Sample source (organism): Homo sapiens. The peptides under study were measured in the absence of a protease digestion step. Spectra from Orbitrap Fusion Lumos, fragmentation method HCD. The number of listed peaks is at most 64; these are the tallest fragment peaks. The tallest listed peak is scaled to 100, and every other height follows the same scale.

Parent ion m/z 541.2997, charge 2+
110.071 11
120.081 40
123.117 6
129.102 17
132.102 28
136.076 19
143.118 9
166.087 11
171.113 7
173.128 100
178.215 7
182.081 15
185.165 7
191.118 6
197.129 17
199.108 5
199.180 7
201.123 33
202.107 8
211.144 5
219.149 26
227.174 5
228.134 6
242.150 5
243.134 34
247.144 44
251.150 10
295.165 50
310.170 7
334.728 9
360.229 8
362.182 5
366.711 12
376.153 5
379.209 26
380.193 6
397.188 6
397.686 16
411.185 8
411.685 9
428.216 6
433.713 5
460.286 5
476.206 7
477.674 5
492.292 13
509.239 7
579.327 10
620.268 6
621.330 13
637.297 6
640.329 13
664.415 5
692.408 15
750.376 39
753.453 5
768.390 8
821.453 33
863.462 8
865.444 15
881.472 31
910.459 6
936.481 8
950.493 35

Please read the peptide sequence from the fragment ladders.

A precursor at m/z 541.2997 with charge 2+ means a neutral mass of 1080.585 Da.

y series (read from the C-terminus; start 19.018, water plus a proton):
y1 132.102: +113.084 = L/I
y? 640.329: +508.227 = a gap that this step does not resolve
y? 768.390: +128.061 = Q
y? 881.472: +113.082 = L/I
Step from the last y ion to MH+: 200.12 = maybe L/I + S, or T + V; order not shown

b ladder, starting at 1.007 for a proton, read from the N-terminus:
b2 201.123: +200.116 = maybe L/I + S, or T + V; order not shown
b? 579.327: +378.204 = a gap that this step does not resolve
b? 692.408: +113.081 = L/I
b? 821.453: +129.045 = E
b? 950.493: +129.040 = E
Delta mass, final b ion to full peptide (MH+ minus water): 113.09 = L/I

Between the cleavages of b 579.327 and y 640.329, by the precursor mass: 137.06 = H

Reading, N- to C-terminus: [200.116 Da]LQHLEEL (unresolved stretches are given as masses). I and L are not distinguished.

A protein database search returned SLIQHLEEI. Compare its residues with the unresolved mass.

SL accounts for the 200.116 gap (calc. 200.116).
Its calculated mass is 1080.582 Da, and the precursor gives 1080.585.

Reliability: 99%
Annotation:
- imm H, 110.071
- y1, 132.102
- a2, 173.128
- int(LI-CO), 199.180
- b2, 201.123
- int(LI), 227.174
- int(IQ), 242.150
- y2-H2O, 243.134
- int(HL), 251.150
- int(HLE-H2O), 362.182
- int(IQH), 379.209
- int(HLE), 380.193
- int(LIQH), 492.292
- int(HLEE), 509.239
- b5, 579.327
- y5, 640.329
- a6, 664.415
- b6, 692.408
- y6-H2O, 750.376
- y6, 768.390
- b7, 821.453
- y7-H2O, 863.462
- y7, 881.472
- b8, 950.493